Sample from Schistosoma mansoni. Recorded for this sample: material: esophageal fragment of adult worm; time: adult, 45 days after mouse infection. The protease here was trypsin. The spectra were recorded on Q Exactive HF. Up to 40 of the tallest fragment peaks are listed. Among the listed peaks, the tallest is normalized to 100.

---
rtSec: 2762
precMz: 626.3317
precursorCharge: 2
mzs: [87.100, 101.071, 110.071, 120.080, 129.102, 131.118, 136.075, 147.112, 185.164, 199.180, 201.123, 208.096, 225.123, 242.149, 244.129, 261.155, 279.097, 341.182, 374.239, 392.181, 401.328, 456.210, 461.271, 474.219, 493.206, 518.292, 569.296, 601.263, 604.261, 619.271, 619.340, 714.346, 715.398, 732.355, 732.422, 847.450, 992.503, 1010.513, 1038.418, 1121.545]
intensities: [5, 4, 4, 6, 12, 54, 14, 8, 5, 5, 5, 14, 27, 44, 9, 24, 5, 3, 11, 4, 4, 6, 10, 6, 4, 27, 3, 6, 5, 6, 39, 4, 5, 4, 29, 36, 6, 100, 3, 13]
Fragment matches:
ion	m/z
y1 +K	147.112
y2 +N	261.155
y3 +I	374.239
y4 +S	461.271
y5 +G	518.292
y6 +T	619.340
y7 +L	732.422
y8 +D	847.450
y9 +Y	1010.513
b2 +LQ	242.149
y1-H2O	129.102
y2-NH3	244.129
y7-NH3	715.398
y9-H2O	992.503
y10-NH3	1121.545
b2-NH3	225.123
internal SI	201.123
internal YD	279.097
internal YDL	392.181
imm Q	101.071
imm Y	136.075
Best hit: LQYDLTGSINK (very high)
Calculated mass: 1250.6507 Da | Mass error: -1.5 ppm | Matched intensity: 74% | Stretches of unproven order: L1-Q2